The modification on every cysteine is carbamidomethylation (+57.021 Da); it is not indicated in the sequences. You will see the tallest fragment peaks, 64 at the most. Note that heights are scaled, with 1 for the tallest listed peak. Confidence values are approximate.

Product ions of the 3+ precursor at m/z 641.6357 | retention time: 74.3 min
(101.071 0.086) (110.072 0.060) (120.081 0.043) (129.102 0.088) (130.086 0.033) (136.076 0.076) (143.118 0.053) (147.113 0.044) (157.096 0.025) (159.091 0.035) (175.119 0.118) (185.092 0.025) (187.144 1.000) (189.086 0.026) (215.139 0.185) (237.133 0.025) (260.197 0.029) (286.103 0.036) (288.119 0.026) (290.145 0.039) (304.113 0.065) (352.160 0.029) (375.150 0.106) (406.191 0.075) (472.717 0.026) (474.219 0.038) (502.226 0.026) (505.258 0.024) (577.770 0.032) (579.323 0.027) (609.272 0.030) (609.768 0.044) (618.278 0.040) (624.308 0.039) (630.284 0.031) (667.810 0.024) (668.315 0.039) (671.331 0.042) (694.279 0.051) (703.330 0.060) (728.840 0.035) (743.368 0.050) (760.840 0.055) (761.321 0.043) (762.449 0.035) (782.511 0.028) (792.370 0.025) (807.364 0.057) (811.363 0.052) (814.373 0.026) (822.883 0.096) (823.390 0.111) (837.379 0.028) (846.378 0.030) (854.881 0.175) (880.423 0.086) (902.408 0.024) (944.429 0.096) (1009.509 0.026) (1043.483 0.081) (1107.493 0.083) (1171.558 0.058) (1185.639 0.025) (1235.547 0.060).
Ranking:
  TLSTDAVQYHLQM[+15.9949]EDR [0.99]
Mods: oxidation on M13 | Molecular formula: C80H127N23O30S | Precursor mass error: +0.7 ppm | Backbone bonds with an ion: 12 of 15 | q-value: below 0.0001 | Organism: Mus musculus | Order taken from the database: T1-L2, Q12-E14
Annotation:
101.071: Imm-Q
110.072: Imm-H
136.076: Imm-Y
175.119: y(1)+
187.144: a(2)+
189.086: internal ST
215.139: b(2)+
286.103: internal STD-H2O
288.119: internal TDA
290.145: y(2)+
304.113: internal STD
375.150: internal STDA
472.717: y(7)++
502.226: y(4)-CH4SO+
609.272: y(9)-H2O++
609.768: y(9)-NH3++
618.278: y(9)++
630.284: y(5)-CH4SO+
667.810: y(10)++
668.315: y(10)++ isotope
671.331: y(11)-CH4SO++
694.279: y(5)+
703.330: y(11)++
728.840: y(12)-CH4SO++
743.368: y(6)-CH4SO+
760.840: y(12)++
807.364: y(6)+
811.363: y(13)++
822.883: y(14)-CH4SO++
823.390: y(14)-CH4SO++ isotope
846.378: y(14)-NH3++
854.881: y(14)++
880.423: y(7)-CH4SO+
902.408: y(15)-H2O++
944.429: y(7)+
1043.483: y(8)-CH4SO+
1107.493: y(8)+
1235.547: y(9)+

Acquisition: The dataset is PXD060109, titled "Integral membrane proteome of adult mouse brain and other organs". The specimen is from Mus musculus. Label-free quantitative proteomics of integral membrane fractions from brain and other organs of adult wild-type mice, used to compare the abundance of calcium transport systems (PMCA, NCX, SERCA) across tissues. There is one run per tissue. Experimental condition: genotype: wild type; material: spleen; extract: integral membrane fraction (carbonate-extracted); time: adult. Proteolytic enzyme: trypsin.